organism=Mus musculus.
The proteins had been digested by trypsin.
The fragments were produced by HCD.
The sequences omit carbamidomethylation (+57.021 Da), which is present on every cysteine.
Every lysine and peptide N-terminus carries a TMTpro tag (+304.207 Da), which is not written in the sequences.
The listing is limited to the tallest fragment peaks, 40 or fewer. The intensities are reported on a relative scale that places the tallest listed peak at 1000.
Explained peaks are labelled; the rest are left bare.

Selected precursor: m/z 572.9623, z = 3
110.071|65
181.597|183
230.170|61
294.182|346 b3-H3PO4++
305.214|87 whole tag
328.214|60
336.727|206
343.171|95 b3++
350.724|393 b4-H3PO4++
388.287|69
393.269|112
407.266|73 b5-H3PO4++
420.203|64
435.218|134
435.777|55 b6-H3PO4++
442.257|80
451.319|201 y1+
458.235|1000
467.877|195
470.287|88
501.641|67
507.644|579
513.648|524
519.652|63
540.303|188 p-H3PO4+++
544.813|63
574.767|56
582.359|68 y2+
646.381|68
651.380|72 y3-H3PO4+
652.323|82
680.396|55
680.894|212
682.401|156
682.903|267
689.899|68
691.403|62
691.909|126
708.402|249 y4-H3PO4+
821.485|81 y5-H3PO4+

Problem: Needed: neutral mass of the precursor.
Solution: M = (m/z − 1.00728) × 3 = 1715.865 Da.

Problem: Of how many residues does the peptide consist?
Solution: The peptide is 9 residues long.

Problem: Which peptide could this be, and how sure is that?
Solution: RGS(ph)LLGS(ph)MK
Confidence: 99%

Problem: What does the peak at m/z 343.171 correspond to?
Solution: That's b3++ at m/z 343.171, in other words the first 3 residues (RGS), charge 2+.

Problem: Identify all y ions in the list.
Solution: y1 and y2.

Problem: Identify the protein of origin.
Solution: Junctophilin-1 (Jph1, Q9ET80), residues 214 to 222.